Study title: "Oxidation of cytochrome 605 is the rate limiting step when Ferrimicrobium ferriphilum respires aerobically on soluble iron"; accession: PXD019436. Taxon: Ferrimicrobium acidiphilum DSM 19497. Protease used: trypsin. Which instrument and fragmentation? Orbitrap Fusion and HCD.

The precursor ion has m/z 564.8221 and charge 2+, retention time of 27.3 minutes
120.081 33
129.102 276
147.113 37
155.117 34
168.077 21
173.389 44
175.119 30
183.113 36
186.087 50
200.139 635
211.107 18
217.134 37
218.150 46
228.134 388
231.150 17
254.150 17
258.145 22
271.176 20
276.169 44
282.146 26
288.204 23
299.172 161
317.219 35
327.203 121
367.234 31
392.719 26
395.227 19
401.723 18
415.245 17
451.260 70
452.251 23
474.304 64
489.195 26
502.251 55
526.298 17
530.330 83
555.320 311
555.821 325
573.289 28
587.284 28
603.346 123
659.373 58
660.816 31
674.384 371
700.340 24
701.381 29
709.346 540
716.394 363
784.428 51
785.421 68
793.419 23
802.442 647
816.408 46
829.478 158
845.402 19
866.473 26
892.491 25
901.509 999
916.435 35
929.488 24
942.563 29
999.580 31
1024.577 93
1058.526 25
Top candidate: NIVQAESVIR, 0.99
From protein: Acyl-coenzyme A thioesterase THEM4 (FEAC_08760, A0A0D8FYJ2)
Organism: Ferrimicrobium acidiphilum
Residues the ladder does not order: N1-I2, S7-V8
Ions assigned:
175.119 y1
288.204 y2
474.304 y4
603.346 y5
674.384 y6
802.442 y7
401.723 y7^2
901.509 y8
451.260 y8^2
228.134 b2
327.203 b3
526.298 b5
271.176 y2-NH3
784.428 y7-H2O
785.421 y7-NH3
392.719 y7-H2O^2
211.107 b2-NH3
200.139 a2
555.821 parent-H2O^2
299.172 int. VQA